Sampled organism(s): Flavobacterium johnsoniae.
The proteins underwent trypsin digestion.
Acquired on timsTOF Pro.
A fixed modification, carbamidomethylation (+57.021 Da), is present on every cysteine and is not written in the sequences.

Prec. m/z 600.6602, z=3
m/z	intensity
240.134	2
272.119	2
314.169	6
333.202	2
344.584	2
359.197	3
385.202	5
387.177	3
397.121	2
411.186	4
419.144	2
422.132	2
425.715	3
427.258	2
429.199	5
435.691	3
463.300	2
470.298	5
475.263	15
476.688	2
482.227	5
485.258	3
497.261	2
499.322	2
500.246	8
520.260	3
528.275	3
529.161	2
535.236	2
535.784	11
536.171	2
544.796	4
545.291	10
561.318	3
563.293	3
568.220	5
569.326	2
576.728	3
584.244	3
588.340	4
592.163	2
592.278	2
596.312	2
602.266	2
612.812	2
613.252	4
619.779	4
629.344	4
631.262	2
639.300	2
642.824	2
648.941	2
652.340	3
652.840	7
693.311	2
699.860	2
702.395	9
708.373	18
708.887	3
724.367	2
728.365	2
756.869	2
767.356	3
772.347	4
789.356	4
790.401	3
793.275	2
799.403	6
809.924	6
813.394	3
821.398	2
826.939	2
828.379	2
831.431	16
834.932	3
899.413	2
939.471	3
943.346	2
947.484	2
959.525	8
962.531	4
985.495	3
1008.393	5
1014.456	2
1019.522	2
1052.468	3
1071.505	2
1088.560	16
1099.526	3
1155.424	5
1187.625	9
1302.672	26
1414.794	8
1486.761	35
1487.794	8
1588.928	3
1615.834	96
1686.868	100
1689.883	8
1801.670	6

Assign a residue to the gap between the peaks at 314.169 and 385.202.
Difference 71.033, in line with alanine (A) (residue mass 71.037).

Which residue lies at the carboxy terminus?
It is arginine (R).

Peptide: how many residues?
A total of 16 residues.

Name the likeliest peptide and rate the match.
IAEALDVEKENINSVR (0.99)

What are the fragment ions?
475.263 y4
588.340 y5
702.395 y6
831.431 y7
959.525 y8
1088.560 y9
544.796 y9^2+
1187.625 y10
1302.672 y11
708.373 y12^2+
1486.761 y13
1615.834 y14
1686.868 y15
314.169 b3
385.202 b4
485.258 b9^2+
535.784 y9-H2O^2+
642.824 y11-H2O^2+
699.860 y12-NH3^2+
799.403 y14-H2O^2+
834.932 y15-H2O^2+
429.199 int EALD

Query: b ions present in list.
b3, b4 and b9.

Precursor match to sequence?
The error is +9.0 ppm relative to the theoretical m/z of 600.6548.

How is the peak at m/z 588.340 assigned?
m/z 588.340, ion y5, the last 5 residues (INSVR), charge 1+.

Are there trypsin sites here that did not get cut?
Uncut after K9; total 1.